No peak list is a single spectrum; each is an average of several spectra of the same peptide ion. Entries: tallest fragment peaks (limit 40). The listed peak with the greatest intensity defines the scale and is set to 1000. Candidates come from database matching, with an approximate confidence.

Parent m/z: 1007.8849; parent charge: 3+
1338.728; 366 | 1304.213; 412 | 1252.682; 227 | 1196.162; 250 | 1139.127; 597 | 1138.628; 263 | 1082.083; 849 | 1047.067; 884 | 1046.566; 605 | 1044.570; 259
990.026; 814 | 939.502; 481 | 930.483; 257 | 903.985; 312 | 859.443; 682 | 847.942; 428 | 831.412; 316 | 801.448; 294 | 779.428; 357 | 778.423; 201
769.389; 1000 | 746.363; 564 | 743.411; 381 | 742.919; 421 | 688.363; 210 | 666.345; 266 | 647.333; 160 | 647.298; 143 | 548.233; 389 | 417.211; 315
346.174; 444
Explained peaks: 769.389: y16²⁺ | 1047.067: y21²⁺ 13C | 1082.083: y22²⁺ | 990.026: y20²⁺ | 859.443: b8 | 1046.566: y21²⁺ | 1139.127: y23²⁺ 13C | 746.363: b7 | 939.502: y19²⁺ | 346.174: b3 | 742.919: b14²⁺ | 743.411: b14²⁺ 13C | 1338.728: y27²⁺ | 417.211: b4 | 903.985: y18²⁺ | 801.448: y8 | 1138.628: y23²⁺ | 930.483: b9 | 1252.682: b25²⁺ | 688.363: y7
First choice: VVM[Oxidation]ATDLLALTALRPPGEIGADIAVGSAQR
P(correct): 90%
Modified residues: oxidation on M3
Explained intensity: 76%
Bonds covered: 12 of 29
Residues whose order the peaks leave open: V1-M3, T5-L7, L13-R14, P15-D22, A24-V25, G26-R30

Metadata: The sample analysed here came from Zea mays. Fragmentation technique: CID.